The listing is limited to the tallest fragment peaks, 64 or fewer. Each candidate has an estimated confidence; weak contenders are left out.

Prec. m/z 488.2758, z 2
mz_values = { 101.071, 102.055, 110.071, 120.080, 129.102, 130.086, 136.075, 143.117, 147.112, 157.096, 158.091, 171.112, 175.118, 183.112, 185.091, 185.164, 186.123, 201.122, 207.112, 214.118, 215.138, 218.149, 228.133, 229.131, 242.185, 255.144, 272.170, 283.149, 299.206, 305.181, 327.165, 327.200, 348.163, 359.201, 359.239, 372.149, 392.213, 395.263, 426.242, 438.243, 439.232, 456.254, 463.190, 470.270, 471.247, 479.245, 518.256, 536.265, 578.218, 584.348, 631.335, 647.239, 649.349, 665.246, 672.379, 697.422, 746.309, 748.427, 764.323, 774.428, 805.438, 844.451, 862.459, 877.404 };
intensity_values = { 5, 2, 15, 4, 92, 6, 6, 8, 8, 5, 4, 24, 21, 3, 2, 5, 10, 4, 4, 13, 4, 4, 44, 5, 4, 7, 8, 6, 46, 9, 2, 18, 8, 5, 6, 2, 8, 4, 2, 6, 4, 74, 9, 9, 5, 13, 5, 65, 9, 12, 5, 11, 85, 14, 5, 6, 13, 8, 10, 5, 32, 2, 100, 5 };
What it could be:
1. IGGVLGSSSAK (0.99)
Chemical formula: C41H74N12O15 | Calculated monoisotopic mass: 974.5397 Da | Precursor mass error: -2.7 ppm | Explained intensity: 63% | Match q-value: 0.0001 | From protein: Lipopolysaccharide/O-antigen transport protein (VC_0247, Q9KVA2) | Organism: Vibrio cholerae | Observed mass: 974.537 Da | Residues the ladder does not order: none
Assignments:
129.102: y1-H2O
130.086: y1-NH3
143.117: a2
147.112: y1
157.096: int GV
171.112: b2
201.122: y2-NH3
214.118: int GGV
218.149: y2
228.133: b3
299.206: a4
305.181: y3
327.200: b4
392.213: y4
479.245: y5
518.256: y6-H2O
536.265: y6
631.335: y7-H2O
649.349: y7
805.438: y9
844.451: y10-H2O
862.459: y10

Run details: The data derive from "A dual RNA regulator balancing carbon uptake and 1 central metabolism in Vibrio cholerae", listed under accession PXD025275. The sample analysed here came from Vibrio cholerae O1 biovar El Tor str. N16961. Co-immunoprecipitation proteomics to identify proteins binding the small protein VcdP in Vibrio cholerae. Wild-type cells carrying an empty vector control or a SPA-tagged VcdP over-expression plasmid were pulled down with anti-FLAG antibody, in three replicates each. Anti-FLAG co-immunoprecipitation from mid-log LB cultures; SP3 cleanup, reduction, alkylation, trypsin digestion; nanoLC on Acclaim PepMap C18 (50 cm) coupled to Q Exactive Plus; Proteome Discoverer SequestHT search. Digestion enzyme: trypsin. The spectra come from Q Exactive Plus, and fragmentation was by HCD.